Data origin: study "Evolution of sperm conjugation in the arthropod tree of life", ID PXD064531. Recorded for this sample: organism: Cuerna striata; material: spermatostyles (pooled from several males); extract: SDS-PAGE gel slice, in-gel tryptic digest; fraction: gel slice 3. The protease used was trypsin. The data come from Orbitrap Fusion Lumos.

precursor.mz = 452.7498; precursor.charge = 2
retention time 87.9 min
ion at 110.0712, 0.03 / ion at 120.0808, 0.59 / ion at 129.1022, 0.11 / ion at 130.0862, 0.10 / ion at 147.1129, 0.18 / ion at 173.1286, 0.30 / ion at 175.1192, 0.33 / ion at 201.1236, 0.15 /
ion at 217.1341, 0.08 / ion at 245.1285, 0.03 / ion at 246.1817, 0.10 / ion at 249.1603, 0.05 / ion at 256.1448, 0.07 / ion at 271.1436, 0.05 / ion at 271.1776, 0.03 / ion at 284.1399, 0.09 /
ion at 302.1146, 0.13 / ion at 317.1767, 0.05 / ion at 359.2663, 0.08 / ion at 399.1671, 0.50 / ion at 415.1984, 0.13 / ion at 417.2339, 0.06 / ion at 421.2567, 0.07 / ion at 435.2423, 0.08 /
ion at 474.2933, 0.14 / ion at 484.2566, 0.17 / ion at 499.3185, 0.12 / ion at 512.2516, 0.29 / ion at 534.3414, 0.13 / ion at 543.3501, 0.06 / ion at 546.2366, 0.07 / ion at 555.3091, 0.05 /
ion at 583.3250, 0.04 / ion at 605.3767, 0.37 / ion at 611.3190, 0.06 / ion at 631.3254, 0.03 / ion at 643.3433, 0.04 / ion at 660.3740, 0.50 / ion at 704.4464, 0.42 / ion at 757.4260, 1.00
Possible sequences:
  FPWDIVK | 99%
Share of listed intensity explained: 63% | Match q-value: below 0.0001 | Stretches of unproven order: none
Peak assignments: 120.0808 imm. F; 129.1022 y(1)-H2O; 130.0862 y(1)-NH3; 147.1129 y(1); 217.1341 a(2); 245.1285 b(2); 246.1817 y(2); 256.1448 internal-PW-CO; 284.1399 internal-PW; 302.1146 internal-WD; 359.2663 y(3); 399.1671 internal-PWD; 415.1984 internal-WDI; 474.2933 y(4); 512.2516 internal-PWDI; 546.2366 b(4); 611.3190 internal-PWDIV; 643.3433 y(5)-NH3; 660.3740 y(5); 757.4260 y(6)
Probable co-eluting peptide: SLVALFVR [z=2] - 175.1192 y(1); 201.1236 b(2); 421.2567 y(3); 534.3414 y(4); 605.3767 y(5); 704.4464 y(6)